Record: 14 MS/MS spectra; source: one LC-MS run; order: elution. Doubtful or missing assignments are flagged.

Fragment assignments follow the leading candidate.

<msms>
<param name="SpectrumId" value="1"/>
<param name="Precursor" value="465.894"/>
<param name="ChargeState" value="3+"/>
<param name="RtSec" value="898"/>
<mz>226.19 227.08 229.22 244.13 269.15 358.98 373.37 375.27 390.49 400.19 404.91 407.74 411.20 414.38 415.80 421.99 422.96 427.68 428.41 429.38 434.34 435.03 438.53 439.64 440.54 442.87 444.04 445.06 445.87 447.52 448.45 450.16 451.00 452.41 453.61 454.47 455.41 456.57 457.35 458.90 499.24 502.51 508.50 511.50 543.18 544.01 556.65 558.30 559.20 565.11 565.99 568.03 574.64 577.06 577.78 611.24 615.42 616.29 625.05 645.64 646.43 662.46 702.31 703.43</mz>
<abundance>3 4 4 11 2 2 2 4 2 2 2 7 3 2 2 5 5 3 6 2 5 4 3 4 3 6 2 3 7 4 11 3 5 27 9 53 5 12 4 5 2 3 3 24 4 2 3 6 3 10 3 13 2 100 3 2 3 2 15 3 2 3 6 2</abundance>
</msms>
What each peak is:
454.47,y7(2+)
511.50,y8(2+)
577.06,y9(2+)
244.13,b2
375.27,b3
625.05,b10(2+)
568.03,y9-18(2+)
Best match: DQMIEHTISH[Carbamidomethyl]K (low); DQMIEH[Carbamidomethyl]TISHK (very low)
Neutral mass: 1394.660 Da

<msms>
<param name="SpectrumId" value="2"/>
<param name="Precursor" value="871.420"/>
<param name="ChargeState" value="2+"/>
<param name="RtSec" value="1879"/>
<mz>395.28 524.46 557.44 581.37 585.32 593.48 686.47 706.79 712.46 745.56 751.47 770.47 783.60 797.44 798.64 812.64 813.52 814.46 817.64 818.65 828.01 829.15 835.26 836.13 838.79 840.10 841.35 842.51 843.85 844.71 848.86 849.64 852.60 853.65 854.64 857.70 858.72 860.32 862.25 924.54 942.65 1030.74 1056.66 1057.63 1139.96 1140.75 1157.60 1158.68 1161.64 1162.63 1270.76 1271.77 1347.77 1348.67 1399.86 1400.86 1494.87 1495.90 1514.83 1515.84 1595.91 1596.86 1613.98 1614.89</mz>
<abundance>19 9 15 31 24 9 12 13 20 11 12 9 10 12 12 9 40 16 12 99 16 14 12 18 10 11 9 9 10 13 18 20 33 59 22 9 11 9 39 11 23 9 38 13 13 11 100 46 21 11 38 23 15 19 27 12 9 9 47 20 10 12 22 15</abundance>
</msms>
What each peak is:
395.28,y3
524.46,y4
581.37,y5
712.46,y6
813.52,y7
942.65,y8
1056.66,y9
1157.60,y10
1270.76,y11
1399.86,y12
1514.83,y13
1613.98,y14
585.32,b5
686.47,b6
1030.74,b9
1161.64,b10
1347.77,b12
1494.87,b13
1595.91,b14
924.54,y8-18
1596.86,y14-17
783.60,b7-17
557.44,a5
798.64,b14(2+) or y14-18(2+)
862.25,precursor-18(2+)
814.46,y7 13C
1057.63,y9 13C
1158.68,y10 13C
1162.63,b10 13C
1271.77,y11 13C
1400.86,y12 13C
1495.90,b13 13C
1515.84,y13 13C
1614.89,y14 13C
Best match: KVDEITNETMGQ[Deamidated]FTK (very high)
Chemical formula: C74H120N18O28S
Calculated mass: 1740.8240 Da
Share of listed intensity explained: 59%
Neutral mass: 1740.825 Da

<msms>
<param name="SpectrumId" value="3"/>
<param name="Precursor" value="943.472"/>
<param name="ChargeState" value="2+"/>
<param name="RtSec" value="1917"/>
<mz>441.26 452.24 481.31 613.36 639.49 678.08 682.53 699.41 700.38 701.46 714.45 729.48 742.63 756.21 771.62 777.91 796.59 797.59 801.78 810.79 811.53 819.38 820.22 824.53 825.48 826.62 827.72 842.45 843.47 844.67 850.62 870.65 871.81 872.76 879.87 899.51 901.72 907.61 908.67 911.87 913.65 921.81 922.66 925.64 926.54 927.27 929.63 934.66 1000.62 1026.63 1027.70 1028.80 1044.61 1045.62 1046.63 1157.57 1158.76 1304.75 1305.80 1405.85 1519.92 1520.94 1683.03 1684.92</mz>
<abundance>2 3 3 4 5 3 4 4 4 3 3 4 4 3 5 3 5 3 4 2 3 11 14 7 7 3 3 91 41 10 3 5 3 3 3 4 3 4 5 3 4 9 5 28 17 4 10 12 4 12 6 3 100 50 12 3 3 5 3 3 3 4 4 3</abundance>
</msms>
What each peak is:
481.31,y4
842.45,y7
1157.57,y10
819.38,y15(2+)
729.48,b7
929.63,b9
1044.61,b10
1304.75,b12
1405.85,b13
1519.92,b14
1683.03,b15
824.53,y7-18
1026.63,b10-18
934.66,precursor-18(2+)
843.47,y7 13C
1045.62,b10 13C
1158.76,y10 13C
1305.80,b12 13C
Best match: FTPRGGISIDPYTNYGK (very high)
Chemical formula: C86H128N22O26
Calculated mass: 1884.9370 Da
Share of listed intensity explained: 61%
Neutral mass: 1884.929 Da

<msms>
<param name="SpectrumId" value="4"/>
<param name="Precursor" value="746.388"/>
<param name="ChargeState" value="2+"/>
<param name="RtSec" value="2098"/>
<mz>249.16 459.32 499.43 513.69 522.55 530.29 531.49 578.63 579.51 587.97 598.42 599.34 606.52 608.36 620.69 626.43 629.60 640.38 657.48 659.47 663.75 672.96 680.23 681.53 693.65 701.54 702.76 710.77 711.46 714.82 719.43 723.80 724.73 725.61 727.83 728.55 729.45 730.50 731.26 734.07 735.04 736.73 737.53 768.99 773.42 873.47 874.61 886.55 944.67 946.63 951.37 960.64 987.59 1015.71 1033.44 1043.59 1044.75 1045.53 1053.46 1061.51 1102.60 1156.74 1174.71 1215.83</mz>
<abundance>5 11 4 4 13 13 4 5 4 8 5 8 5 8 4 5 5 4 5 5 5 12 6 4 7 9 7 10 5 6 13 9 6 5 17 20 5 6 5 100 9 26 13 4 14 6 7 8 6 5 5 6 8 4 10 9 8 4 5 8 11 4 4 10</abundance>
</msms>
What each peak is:
459.32,y5
530.29,y6
659.47,y7
773.42,y8
886.55,y9
987.59,y10
1102.60,y11
1215.83,y12
608.36,y12(2+)
719.43,b6
1033.44,b9
599.34,y12-18(2+)
701.54,b6-18
944.67,b8-18
1015.71,b9-18
249.16,a2
531.49,y6 13C
Best match: YIIDTINQ[Deamidated]APAGSK (moderate); YIIDTIN[Deamidated]QAPAGSK (very low)
Neutral mass: 1490.761 Da

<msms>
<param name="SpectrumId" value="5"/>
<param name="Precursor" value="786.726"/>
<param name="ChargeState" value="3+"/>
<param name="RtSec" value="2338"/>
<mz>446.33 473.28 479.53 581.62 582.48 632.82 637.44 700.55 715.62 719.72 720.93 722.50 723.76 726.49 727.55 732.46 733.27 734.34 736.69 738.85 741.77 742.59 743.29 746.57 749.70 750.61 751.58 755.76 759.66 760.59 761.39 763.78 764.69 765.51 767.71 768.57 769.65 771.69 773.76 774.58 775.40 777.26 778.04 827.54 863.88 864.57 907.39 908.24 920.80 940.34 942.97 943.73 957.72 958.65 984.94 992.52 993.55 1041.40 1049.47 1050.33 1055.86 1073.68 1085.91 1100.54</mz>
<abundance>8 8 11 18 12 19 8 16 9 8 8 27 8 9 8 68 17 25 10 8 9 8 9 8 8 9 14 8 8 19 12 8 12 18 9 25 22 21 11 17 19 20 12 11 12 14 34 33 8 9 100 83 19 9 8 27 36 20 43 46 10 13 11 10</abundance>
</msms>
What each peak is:
738.85,y12(2+)
863.88,y14(2+)
907.39,y15(2+)
942.97,y16(2+)
992.52,y17(2+)
1049.47,y18(2+)
732.46,y19(3+)
722.50,b12(2+)
993.55,b17(2+)
1050.33,b18(2+)
446.33,a4
Best match: YPNVASSYFREQ[Deamidated]GEQVEIIK (moderate); YPNVASSYFREQGEQ[Deamidated]VEIIK (very low)
Neutral mass: 2357.156 Da

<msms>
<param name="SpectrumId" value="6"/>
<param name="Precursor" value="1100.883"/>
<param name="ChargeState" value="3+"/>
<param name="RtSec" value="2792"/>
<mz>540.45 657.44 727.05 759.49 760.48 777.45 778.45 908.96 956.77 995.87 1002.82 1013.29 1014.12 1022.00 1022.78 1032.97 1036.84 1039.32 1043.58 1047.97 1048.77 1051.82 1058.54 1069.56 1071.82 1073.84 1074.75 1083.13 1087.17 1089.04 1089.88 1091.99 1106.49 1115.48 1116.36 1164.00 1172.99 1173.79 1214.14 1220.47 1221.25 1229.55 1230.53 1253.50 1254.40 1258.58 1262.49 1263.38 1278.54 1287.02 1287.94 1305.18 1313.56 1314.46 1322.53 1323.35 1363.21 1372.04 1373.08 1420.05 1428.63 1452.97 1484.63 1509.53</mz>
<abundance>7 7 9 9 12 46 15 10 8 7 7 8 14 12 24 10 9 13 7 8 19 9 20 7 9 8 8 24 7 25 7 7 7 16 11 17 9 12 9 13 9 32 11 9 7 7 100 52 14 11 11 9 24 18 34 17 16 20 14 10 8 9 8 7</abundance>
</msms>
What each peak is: nothing assigned
Best match: not identified
Neutral mass: 3299.627 Da

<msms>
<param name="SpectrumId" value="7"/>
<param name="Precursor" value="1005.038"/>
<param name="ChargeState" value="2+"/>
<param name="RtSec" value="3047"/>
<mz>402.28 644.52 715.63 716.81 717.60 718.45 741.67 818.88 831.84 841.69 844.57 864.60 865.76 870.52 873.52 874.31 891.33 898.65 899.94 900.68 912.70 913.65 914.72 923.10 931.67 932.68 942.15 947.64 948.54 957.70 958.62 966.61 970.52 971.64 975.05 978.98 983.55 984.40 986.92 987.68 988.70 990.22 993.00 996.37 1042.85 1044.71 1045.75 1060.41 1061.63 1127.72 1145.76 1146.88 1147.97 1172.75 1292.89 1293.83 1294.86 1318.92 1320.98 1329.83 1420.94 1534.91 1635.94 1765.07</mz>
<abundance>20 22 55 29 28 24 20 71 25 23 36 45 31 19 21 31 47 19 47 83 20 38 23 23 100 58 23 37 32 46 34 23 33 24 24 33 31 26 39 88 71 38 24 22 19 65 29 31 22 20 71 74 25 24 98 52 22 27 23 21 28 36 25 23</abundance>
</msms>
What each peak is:
402.28,y3
644.52,y5
715.63,y6
844.57,y7
931.67,y8
1044.71,y9
1145.76,y10
1292.89,y11
1420.94,y12
1534.91,y13
1635.94,y14
818.88,y14(2+)
899.94,y15(2+)
864.60,b7
1127.72,y10-18
996.37,precursor-18(2+)
716.81,y6 13C
865.76,b7 13C
932.68,y8 13C
1045.75,y9 13C
1293.83,y11 13C
Best match: [Delta:H(2)C(2)]-ALYTNQFTLSEALERVK (moderate)
Neutral mass: 2008.061 Da

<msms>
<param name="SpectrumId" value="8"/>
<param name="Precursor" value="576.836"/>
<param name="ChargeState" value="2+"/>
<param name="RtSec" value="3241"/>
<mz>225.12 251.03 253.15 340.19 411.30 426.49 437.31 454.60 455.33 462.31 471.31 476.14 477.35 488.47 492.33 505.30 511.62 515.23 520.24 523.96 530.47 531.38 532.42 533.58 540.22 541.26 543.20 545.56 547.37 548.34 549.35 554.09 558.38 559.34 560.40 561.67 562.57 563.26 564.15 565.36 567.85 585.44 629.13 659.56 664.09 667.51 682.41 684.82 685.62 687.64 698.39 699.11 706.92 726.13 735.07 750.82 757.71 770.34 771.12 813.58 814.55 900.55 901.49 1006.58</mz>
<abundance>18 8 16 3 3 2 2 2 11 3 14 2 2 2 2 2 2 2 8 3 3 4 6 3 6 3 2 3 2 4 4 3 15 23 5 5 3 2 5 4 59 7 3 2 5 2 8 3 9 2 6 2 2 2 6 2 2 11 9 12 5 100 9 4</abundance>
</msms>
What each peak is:
471.31,y4
585.44,y5
698.39,y6
813.58,y7
900.55,y8
253.15,b2
340.19,b3
455.33,b4
682.41,b6
1006.58,b9
437.31,b4-18
225.12,a2
567.85,precursor-18(2+)
814.55,y7 13C
901.49,y8 13C
Best match: [Delta:H(2)C(2)]-ILSDLNPNIK (high)
Calculated mass: 1151.6550 Da
Share of listed intensity explained: 56%
Neutral mass: 1151.657 Da

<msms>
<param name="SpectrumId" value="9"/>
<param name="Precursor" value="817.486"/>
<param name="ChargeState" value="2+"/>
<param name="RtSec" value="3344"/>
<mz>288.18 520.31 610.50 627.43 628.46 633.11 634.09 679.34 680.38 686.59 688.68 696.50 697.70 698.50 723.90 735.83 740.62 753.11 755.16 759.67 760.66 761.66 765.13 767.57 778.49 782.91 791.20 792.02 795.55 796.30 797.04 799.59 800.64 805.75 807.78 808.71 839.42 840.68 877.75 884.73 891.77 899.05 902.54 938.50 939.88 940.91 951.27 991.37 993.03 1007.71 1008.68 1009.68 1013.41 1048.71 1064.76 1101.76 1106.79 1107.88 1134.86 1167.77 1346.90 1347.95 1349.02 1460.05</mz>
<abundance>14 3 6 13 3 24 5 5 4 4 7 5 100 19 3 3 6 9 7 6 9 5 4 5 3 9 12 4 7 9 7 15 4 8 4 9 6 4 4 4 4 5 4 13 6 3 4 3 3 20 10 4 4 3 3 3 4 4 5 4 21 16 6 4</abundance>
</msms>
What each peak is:
288.18,y2
627.43,y5
740.62,y6
938.50,y8
633.11,y11(2+)
697.70,y12(2+)
755.16,y13(2+)
696.50,b6
795.55,b7
1007.71,b9
1346.90,b12
1460.05,b13
610.50,y5-17
1134.86,y10-17
679.34,b6-17
778.49,b7-17
767.57,a7
808.71,precursor-18(2+)
628.46,y5 13C
1008.68,b9 13C
1347.95,b12 13C
Best match: [Delta:H(2)C(2)]-VDELGRVVIPIELR (high)
Calculated mass: 1632.9563 Da
Share of listed intensity explained: 55%
Neutral mass: 1632.957 Da

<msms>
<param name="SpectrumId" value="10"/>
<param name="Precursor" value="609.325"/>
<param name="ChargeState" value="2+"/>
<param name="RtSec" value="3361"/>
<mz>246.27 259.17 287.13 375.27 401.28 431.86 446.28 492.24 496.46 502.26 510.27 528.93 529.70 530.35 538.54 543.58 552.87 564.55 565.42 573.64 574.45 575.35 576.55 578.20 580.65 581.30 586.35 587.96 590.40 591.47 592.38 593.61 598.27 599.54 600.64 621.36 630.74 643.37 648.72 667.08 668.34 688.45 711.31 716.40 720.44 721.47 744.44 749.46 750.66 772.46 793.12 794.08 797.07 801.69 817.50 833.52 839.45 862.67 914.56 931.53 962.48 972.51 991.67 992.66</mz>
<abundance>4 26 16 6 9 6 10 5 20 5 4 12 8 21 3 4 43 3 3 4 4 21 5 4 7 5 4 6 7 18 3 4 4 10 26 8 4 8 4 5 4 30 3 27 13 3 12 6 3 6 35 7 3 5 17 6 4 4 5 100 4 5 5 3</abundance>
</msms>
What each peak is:
246.27,y2
375.27,y3
446.28,y4
575.35,y5
688.45,y6
817.50,y7
931.53,y8
287.13,b2
401.28,b3
530.35,b4
643.37,b5
772.46,b6
972.51,b8
914.56,y8-17
259.17,a2
502.26,a4
744.44,a6
600.64,precursor-18(2+)
576.55,y5 13C
Best match: [Delta:H(2)C(2)]-LFNEIEAEVK (moderate)
Neutral mass: 1216.635 Da

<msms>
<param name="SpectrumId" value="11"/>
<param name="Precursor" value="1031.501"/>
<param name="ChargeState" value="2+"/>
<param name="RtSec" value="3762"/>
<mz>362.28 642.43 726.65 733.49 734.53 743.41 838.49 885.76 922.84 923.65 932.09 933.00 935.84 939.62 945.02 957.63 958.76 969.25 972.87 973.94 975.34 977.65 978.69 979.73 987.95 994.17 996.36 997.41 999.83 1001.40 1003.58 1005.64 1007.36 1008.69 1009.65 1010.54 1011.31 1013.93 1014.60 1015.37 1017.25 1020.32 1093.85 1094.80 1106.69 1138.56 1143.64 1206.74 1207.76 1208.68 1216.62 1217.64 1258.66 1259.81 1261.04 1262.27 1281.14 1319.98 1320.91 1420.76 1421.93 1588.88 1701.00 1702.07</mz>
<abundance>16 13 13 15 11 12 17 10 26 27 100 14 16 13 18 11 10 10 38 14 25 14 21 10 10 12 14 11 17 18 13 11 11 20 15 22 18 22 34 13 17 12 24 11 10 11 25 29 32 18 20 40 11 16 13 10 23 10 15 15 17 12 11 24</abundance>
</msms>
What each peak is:
362.28,y3
733.49,y6
977.65,y8
1206.74,y10
1420.76,y12
642.43,b6
743.41,b7
957.63,b9
1216.62,b11
1701.00,b15
838.49,b8-18
Best match: [Delta:H(2)C(2)]-SSPNTETLTQMIEEISQK (moderate)
Neutral mass: 2060.987 Da

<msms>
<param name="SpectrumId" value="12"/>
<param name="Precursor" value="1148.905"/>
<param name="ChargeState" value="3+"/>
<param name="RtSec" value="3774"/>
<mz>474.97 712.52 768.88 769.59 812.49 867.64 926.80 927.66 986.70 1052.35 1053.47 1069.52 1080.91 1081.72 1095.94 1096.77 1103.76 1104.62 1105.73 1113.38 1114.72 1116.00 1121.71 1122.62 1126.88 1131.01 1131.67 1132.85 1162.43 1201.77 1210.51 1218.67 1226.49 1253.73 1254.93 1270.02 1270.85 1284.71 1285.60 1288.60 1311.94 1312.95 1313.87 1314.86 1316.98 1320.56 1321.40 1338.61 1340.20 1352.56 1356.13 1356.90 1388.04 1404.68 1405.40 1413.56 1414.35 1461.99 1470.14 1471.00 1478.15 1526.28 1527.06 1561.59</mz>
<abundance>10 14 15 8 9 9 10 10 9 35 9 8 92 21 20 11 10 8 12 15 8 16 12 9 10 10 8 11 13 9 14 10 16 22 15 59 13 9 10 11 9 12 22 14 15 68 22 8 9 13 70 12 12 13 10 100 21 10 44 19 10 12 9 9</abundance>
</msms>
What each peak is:
812.49,y7
1210.51,y11
712.52,y13(2+)
768.88,y14(2+)
1052.35,y19(2+)
1080.91,y20(2+)
1226.49,y22(2+)
1270.02,y23(2+)
1320.56,y24(2+)
1356.13,y25(2+)
1413.56,y26(2+)
1470.14,y27(2+)
1121.71,b10
1284.71,b11
1122.62,b10 13C
Best match: YDNLLDATSQYGPQ[Deamidated]DLLLGRDGLISTGYWAK (low); YDNLLDATSQ[Deamidated]YGPQDLLLGRDGLISTGYWAK (very low)
Neutral mass: 3443.693 Da

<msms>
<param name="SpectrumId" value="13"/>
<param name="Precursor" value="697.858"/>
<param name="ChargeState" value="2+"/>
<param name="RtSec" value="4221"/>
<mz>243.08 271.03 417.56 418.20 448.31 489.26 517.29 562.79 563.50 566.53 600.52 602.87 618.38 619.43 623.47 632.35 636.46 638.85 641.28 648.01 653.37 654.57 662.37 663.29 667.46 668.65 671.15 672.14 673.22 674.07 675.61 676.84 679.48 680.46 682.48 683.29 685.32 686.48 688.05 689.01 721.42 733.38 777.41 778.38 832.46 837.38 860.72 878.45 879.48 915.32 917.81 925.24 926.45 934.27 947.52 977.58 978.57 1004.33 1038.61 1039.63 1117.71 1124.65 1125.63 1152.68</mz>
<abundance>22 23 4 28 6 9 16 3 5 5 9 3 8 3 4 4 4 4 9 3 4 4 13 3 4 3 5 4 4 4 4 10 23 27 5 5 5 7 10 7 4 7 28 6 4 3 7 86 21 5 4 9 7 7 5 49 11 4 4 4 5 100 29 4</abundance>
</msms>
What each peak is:
448.31,y4
662.37,y6
777.41,y7
878.45,y8
977.58,y9
1124.65,y10
562.79,y10(2+)
271.03,b2
418.20,b3
517.29,b4
618.38,b5
733.38,b6
832.46,b7
947.52,b8
1117.71,b10
243.08,a2
489.26,a4 or y9(2+)
619.43,b5 13C
663.29,y6 13C
778.38,y7 13C
879.48,y8 13C
978.57,y9 13C
1125.63,y10 13C
Best match: [Delta:H(2)C(2)]-LMFVTDVDGIMK (moderate)
Neutral mass: 1393.701 Da

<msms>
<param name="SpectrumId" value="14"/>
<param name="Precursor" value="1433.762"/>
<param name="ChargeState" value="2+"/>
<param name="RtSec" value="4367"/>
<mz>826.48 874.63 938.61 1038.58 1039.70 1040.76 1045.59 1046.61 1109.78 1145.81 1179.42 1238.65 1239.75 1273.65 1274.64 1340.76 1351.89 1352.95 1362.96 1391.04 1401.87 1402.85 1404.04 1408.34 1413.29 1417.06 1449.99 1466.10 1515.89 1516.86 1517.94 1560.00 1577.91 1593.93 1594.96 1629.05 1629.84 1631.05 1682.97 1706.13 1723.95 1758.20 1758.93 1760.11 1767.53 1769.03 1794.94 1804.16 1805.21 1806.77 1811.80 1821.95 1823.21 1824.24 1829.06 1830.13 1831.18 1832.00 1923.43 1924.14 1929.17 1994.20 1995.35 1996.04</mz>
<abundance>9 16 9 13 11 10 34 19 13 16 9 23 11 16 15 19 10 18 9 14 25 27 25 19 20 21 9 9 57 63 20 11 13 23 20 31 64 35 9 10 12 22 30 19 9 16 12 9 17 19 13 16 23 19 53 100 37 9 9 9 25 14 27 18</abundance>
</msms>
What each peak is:
1045.59,y10
1273.65,y12
1401.87,y13
1515.89,y14
1629.05,y15
1758.20,y16
1829.06,y17
826.48,b8
1038.58,b10
1109.78,b11
1238.65,b12
1351.89,b13
1466.10,b14
1593.93,b15
1821.95,b17
1994.20,b19
1804.16,b17-18
1046.61,y10 13C
1239.75,b12 13C
1274.64,y12 13C
1402.85,y13 13C
1516.86,y14 13C
1594.96,b15 13C
Best match: TPNVSLVDLVAELNQEVTAEEVNAALK (high)
Chemical formula: C124H208N32O45
Calculated mass: 2865.4971 Da
Share of listed intensity explained: 40%
Neutral mass: 2865.509 Da

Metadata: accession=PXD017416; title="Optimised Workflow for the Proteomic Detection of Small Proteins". The analysed material came from Bacillus subtilis subsp. subtilis str. 168. Digestion: trypsin. Method used for fragmentation: CID. The fragment scans are low resolution (about ±0.5 m/z).